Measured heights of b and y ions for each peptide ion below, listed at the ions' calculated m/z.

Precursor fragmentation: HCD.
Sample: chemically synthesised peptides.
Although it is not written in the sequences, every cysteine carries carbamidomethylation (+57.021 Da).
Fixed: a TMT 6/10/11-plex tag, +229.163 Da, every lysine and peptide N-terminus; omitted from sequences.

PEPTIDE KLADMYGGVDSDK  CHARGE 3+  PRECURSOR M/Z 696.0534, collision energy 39
picco 294.218 int. 60 b1^2+
picco 350.760 int. 70 b2^2+
picco 376.276 int. 340 y1
picco 386.278 int. 70 b3^2+
picco 443.792 int. 999 b4^2+
picco 491.303 int. 50 y2
picco 509.312 int. 200 b5^2+
picco 578.335 int. 210 y3
picco 587.428 int. 50 b1
picco 590.844 int. 90 b6^2+
picco 619.354 int. 100 b7^2+
picco 647.865 int. 150 b8^2+
picco 693.362 int. 170 y4
picco 697.399 int. 20 b9^2+
picco 700.512 int. 20 b2
picco 754.913 int. 60 b10^2+
picco 771.549 int. 20 b3
picco 792.430 int. 30 y5
picco 849.452 int. 50 y6
picco 855.942 int. 20 b12^2+
picco 886.576 int. 110 b4
picco 906.473 int. 100 y7
picco 1017.617 int. 20 b5
picco 1069.536 int. 30 y8
picco 1200.577 int. 20 y9
picco 1237.702 int. 10 b7
picco 1294.723 int. 10 b8

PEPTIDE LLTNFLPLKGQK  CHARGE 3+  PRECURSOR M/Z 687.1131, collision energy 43
picco 343.254 int. 999 b1
picco 376.276 int. 430 y1
picco 456.338 int. 500 b2
picco 459.810 int. 130 y4^2+
picco 504.334 int. 100 y2
picco 516.352 int. 30 y5^2+
picco 557.386 int. 270 b3
picco 561.356 int. 509 y3
picco 564.879 int. 599 y6^2+
picco 621.421 int. 100 y7^2+
picco 671.429 int. 679 b4
picco 694.955 int. 50 y8^2+
picco 749.992 int. 40 b9^2+
picco 751.977 int. 40 y9^2+
picco 802.500 int. 60 y10^2+
picco 818.497 int. 380 b5
picco 842.532 int. 10 b11^2+
picco 859.042 int. 50 y11^2+
picco 918.614 int. 100 y4
picco 931.581 int. 200 b6
picco 1031.698 int. 40 y5
picco 1128.750 int. 310 y6
picco 1141.718 int. 20 b8
picco 1241.835 int. 30 y7

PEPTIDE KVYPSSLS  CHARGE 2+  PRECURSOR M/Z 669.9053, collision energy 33
picco 219.134 int. 30 y2
picco 306.166 int. 10 y3
picco 473.810 int. 60 b4^2+
picco 490.251 int. 190 y5
picco 517.326 int. 310 b5^2+
picco 560.842 int. 999 b6^2+
picco 587.428 int. 100 b1
picco 617.384 int. 779 b7^2+
picco 653.314 int. 60 y6
picco 686.497 int. 130 b2
picco 849.560 int. 260 b3
picco 1033.645 int. 40 b5
picco 1120.677 int. 50 b6

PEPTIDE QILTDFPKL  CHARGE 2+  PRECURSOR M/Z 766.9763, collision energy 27
picco 358.229 int. 470 b1
picco 471.313 int. 380 b2
picco 489.360 int. 30 y2
picco 584.397 int. 300 b3
picco 586.413 int. 350 y3
picco 685.445 int. 160 b4
picco 701.429 int. 370 b8^2+
picco 733.481 int. 999 y4
picco 800.472 int. 979 b5
picco 848.508 int. 80 y5
picco 947.540 int. 160 b6
picco 949.556 int. 200 y6
picco 1062.640 int. 170 y7
picco 1175.724 int. 130 y8

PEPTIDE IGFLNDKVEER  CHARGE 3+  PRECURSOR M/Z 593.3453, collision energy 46
picco 175.119 int. 999 y1
picco 304.162 int. 819 y2
picco 343.254 int. 300 b1
picco 400.276 int. 549 b2
picco 433.204 int. 120 y3
picco 445.269 int. 190 y5^2+
picco 502.782 int. 20 y6^2+
picco 532.273 int. 120 y4
picco 547.344 int. 589 b3
picco 559.804 int. 20 y7^2+
picco 616.346 int. 30 y8^2+
picco 623.882 int. 120 b7^2+
picco 660.428 int. 170 b4
picco 673.416 int. 40 b8^2+
picco 689.880 int. 30 y9^2+
picco 718.391 int. 80 y10^2+
picco 774.471 int. 100 b5
picco 802.458 int. 50 b10^2+
picco 889.498 int. 400 b6
picco 1004.557 int. 30 y6
picco 1118.600 int. 50 y7
picco 1231.684 int. 40 y8
picco 1435.774 int. 50 y10

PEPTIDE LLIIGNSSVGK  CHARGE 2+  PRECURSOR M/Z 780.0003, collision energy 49
picco 343.254 int. 999 b1
picco 376.276 int. 160 y1
picco 433.297 int. 200 y2
picco 456.338 int. 689 b2
picco 532.366 int. 50 y3
picco 569.422 int. 250 b3
picco 619.398 int. 40 y4
picco 682.506 int. 50 b4
picco 706.430 int. 30 y5
picco 739.528 int. 40 b5
picco 820.473 int. 10 y6
picco 877.494 int. 50 y7
picco 990.578 int. 30 y8

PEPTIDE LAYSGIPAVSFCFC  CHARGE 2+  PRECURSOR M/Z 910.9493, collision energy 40
picco 179.048 int. 450 y1
picco 326.117 int. 270 y2
picco 343.254 int. 180 b1
picco 414.291 int. 270 b2
picco 486.148 int. 50 y3
picco 577.355 int. 230 b3
picco 664.387 int. 230 b4
picco 721.408 int. 999 b5
picco 834.492 int. 639 b6
picco 931.545 int. 20 b7
picco 1002.582 int. 120 b8
picco 1101.651 int. 30 b9

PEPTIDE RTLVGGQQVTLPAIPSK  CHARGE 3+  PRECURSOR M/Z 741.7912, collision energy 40
picco 280.684 int. 50 y3^2+
picco 350.239 int. 10 b4^2+
picco 376.276 int. 210 y1
picco 386.271 int. 20 b1
picco 407.261 int. 10 b6^2+
picco 463.308 int. 140 y2
picco 471.290 int. 130 b7^2+
picco 535.319 int. 549 b8^2+
picco 560.361 int. 999 y3
picco 584.854 int. 180 b9^2+
picco 600.403 int. 10 b3
picco 635.377 int. 160 b10^2+
picco 673.445 int. 90 y4
picco 691.919 int. 40 b11^2+
picco 699.471 int. 20 b4
picco 744.482 int. 40 y5
picco 813.514 int. 30 b6
picco 841.534 int. 220 y6
picco 924.549 int. 30 b16^2+
picco 941.573 int. 120 b7
picco 954.619 int. 10 y7
picco 1055.666 int. 10 y8
picco 1069.632 int. 90 b8
picco 1168.700 int. 20 b9
picco 1269.748 int. 40 b10
picco 1382.832 int. 20 b11

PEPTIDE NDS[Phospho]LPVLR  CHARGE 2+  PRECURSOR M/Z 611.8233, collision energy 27
picco 175.119 int. 919 y1
picco 288.203 int. 210 y2
picco 344.213 int. 150 b1
picco 387.271 int. 40 y3
picco 459.240 int. 759 b2
picco 484.324 int. 999 y4
picco 597.408 int. 859 y5
picco 626.238 int. 140 b3
picco 739.323 int. 80 b4
picco 764.407 int. 140 y6
picco 879.434 int. 20 y7
picco 935.444 int. 100 b6
picco 1048.528 int. 100 b7

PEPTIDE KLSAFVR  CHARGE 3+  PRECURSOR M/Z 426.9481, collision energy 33
picco 175.119 int. 739 y1
picco 274.187 int. 40 y2
picco 294.218 int. 170 b1^2+
picco 350.760 int. 90 b2^2+
picco 394.276 int. 190 b3^2+
picco 429.794 int. 779 b4^2+
picco 492.293 int. 60 y4
picco 503.328 int. 999 b5^2+
picco 552.863 int. 260 b6^2+
picco 579.325 int. 110 y5
picco 692.409 int. 80 y6
picco 858.581 int. 20 b4
picco 1005.650 int. 20 b5

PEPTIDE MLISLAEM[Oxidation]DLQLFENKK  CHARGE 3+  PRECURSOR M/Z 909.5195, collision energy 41
picco 361.211 int. 869 b1
picco 376.276 int. 430 y1
picco 424.292 int. 110 y3^2+
picco 474.295 int. 999 b2
picco 562.347 int. 170 y5^2+
picco 587.379 int. 689 b3
picco 618.889 int. 100 y6^2+
picco 674.411 int. 749 b4
picco 682.919 int. 70 y7^2+
picco 733.534 int. 120 y2
picco 739.461 int. 180 y8^2+
picco 787.495 int. 609 b5
picco 847.577 int. 260 y3
picco 858.532 int. 529 b6
picco 976.619 int. 200 y4
picco 987.575 int. 350 b7
picco 1070.590 int. 50 y14^2+
picco 1123.688 int. 330 y5
picco 1236.772 int. 280 y6
picco 1249.637 int. 60 b9
picco 1364.830 int. 120 y7